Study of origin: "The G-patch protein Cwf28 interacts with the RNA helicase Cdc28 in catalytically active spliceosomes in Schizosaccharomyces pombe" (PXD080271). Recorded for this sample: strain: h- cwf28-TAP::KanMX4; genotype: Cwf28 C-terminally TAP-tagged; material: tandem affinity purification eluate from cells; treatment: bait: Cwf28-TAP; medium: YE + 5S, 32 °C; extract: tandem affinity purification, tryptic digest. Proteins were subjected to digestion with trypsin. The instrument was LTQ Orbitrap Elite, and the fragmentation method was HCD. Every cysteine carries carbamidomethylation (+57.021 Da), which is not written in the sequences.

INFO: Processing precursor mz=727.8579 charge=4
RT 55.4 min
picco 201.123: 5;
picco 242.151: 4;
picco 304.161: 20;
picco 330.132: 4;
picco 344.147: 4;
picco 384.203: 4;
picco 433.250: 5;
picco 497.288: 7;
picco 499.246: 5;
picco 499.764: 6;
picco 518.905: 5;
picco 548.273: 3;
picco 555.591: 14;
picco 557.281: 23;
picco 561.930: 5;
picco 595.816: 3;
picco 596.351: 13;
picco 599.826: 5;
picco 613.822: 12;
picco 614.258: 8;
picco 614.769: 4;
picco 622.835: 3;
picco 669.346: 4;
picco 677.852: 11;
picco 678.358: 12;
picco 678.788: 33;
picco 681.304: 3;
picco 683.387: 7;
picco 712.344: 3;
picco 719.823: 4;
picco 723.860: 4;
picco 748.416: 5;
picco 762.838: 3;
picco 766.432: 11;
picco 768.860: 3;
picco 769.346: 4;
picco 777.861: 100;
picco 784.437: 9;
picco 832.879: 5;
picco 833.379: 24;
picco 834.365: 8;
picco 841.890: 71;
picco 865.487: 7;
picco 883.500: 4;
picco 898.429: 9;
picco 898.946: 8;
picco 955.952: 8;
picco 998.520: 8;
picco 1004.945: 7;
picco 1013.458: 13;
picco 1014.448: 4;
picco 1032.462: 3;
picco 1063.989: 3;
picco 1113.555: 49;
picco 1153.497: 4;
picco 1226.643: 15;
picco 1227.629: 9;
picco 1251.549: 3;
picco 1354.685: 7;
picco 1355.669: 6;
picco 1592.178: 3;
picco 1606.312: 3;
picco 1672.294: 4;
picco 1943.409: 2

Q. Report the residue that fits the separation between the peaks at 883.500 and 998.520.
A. A difference of 115.020 is observed; it matches aspartate (D), residue mass 115.027.

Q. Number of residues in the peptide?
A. Residues: 25.

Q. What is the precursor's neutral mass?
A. With 1.00728 as the proton mass, (m/z − 1.00728) × 4 = 2907.402 Da.

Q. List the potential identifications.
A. FVHLVSTVDDLQVVEDDAVDRHDER
Estimated probability: 99%

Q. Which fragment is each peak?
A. 777.861 is y13++; 841.890 is y14++; 1113.555 is b10; 678.788 is y11++; 833.379 is y14-NH3++; 557.281 is b10++; 304.161 is y2; 1226.643 is b11; 1013.458 is y17++; 596.351 is b5; 613.822 is b11++; 678.358 is b12++ isotope; 766.432 is b7-H2O; 677.852 is b12++; 898.429 is y15++; 784.437 is b7; 998.520 is b9; 898.946 is b16++; 955.952 is y16++; 1004.945 is y17-NH3++; 865.487 is b8-H2O; 497.288 is b4; 1354.685 is b12; 683.387 is b6; 499.764 is b9++; 433.250 is b8-H2O++; 499.246 is y8++; 832.879 is y14-H2O++; 518.905 is y13+++; 201.123 is int TV; 242.151 is int LQ; 384.203 is b3; 883.500 is b8; 769.346 is y13-NH3++; 669.346 is b12-NH3++; 719.823 is y12-NH3++; 344.147 is int DDL; 712.344 is y5; 768.860 is y13-H2O++; 548.273 is b10-H2O++

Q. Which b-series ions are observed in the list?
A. b3, b4, b5, b6, b7, b8, b9, b10, b11, b12 and b16.

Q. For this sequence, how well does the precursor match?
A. The computed m/z is 727.8572; the error is therefore +0.9 ppm.

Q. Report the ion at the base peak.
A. The signal at m/z 777.861 corresponds to y13++, namely the last 13 residues (VVEDDAVDRHDER), charge 2+.

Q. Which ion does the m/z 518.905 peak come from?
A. The peak at m/z 518.905 belongs to y13+++, i.e. the last 13 residues (VVEDDAVDRHDER), charge 3+.